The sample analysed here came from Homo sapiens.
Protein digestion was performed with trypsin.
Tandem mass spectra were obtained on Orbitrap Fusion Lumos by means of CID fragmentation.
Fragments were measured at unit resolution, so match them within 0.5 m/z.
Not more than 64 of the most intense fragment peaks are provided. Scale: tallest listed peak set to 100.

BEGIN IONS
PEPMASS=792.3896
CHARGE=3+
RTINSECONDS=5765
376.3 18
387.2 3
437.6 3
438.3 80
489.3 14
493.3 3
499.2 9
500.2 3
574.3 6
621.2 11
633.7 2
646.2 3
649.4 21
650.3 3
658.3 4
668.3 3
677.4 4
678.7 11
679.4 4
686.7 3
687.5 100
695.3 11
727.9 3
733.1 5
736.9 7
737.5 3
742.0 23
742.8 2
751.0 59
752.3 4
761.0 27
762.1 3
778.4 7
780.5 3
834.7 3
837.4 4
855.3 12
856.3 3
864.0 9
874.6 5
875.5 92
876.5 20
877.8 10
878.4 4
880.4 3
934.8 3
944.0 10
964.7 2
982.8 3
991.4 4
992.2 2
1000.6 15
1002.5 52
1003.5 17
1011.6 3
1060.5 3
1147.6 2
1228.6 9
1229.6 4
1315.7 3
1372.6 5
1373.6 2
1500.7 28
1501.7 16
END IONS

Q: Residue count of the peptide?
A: The peptide has 19 residues.

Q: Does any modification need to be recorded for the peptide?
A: Yes, the following: carbamidomethylation on C17 and a TMT 6/10/11-plex tag on K19.

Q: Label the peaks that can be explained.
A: y1 376.3, y2 489.3, y3 649.4, y4 778.4, y5 875.5, y5^2 438.3, y7 1060.5, y8 1147.6, y8^2 574.3, y10^2 687.5, y11^2 761.0, y13^2 877.8, y16^2 1011.6, b6 621.2, b9 1002.5, b11 1228.6, b12 1315.7, b12^2 658.3, b13 1372.6, b14 1500.7, b14^2 751.0, b16^2 864.0, b17^2 944.0, b18^2 1000.6, b8-H2O 837.4, b14-H2O^2 742.0, b18-H2O^2 991.4, y3 M+1 650.3, y5 M+1 876.5, b11 M+1 1229.6, b14 M+1 1501.7

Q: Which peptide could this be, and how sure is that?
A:
#1 SEHGPISFFPESGQPEC(+57.02)LK(+229.16) | 99%

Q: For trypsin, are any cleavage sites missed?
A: Zero.

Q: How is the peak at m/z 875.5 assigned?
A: The peak at m/z 875.5 is y5: the last 5 residues (PECLK), charge 1+.

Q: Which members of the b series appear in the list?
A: b6, b9, b11, b12, b13, b14, b16, b17 and b18.